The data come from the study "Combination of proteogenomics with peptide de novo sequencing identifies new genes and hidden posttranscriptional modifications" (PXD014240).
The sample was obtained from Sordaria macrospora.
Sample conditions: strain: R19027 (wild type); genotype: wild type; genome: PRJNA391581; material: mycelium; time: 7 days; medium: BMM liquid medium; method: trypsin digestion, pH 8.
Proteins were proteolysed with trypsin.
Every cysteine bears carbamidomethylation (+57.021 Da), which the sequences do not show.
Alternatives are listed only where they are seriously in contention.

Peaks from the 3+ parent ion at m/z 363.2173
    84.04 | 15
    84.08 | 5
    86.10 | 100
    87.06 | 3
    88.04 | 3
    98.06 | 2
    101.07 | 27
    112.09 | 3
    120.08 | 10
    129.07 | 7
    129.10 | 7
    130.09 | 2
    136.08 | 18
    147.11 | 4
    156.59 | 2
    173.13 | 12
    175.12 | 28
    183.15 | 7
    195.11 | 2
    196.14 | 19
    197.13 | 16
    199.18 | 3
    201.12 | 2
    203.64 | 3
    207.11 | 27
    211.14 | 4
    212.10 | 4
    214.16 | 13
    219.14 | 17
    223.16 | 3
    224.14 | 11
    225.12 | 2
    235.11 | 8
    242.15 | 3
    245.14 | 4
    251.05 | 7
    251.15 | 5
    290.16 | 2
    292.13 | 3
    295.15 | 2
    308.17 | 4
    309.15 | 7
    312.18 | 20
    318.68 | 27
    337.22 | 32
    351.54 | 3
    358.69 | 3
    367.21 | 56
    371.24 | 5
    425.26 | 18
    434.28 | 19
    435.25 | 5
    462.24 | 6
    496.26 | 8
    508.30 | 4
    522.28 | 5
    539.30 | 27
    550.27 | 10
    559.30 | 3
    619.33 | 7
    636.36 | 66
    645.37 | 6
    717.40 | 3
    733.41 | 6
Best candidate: QIIPPNLHR [almost certain]
Modifications: none
Chemical formula: C49H82N16O12
Matched intensity: 71%
Cleavages seen: 7 of 8
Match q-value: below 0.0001
Organism: Sordaria macrospora
Measured neutral mass: 1086.630 Da
Residues the ladder does not order: Q1-I2
Assignments: {"imm. Q-NH3": 84.04, "imm. L/I": 86.10, "imm. N": 87.06, "a1": 101.07, "imm. R-NH3": 112.09, "y2++": 156.59, "y1": 175.12, "int. IP-CO": 183.15, "int. PP": 195.11, "int. IP": 211.14, "int. PN": 212.10, "a2": 214.16, "int. LH-CO": 223.16, "b2-H2O": 224.14, "b2-NH3": 225.12, "b2": 242.15, "y6+++": 245.14, "int. LH": 251.15, "y2-NH3": 295.15, "int. PPN": 309.15, "y2": 312.18, "y5++": 318.68, "b3-H2O": 337.22, "y6-NH3++": 358.69, "y6++": 367.21, "y3": 425.26, "b4-H2O": 434.28, "int. PNLH": 462.24, "y4-NH3": 522.28, "y4": 539.30, "int. PPNLH": 559.30, "y5-NH3": 619.33, "y5": 636.36, "b6-H2O": 645.37, "y6": 733.41}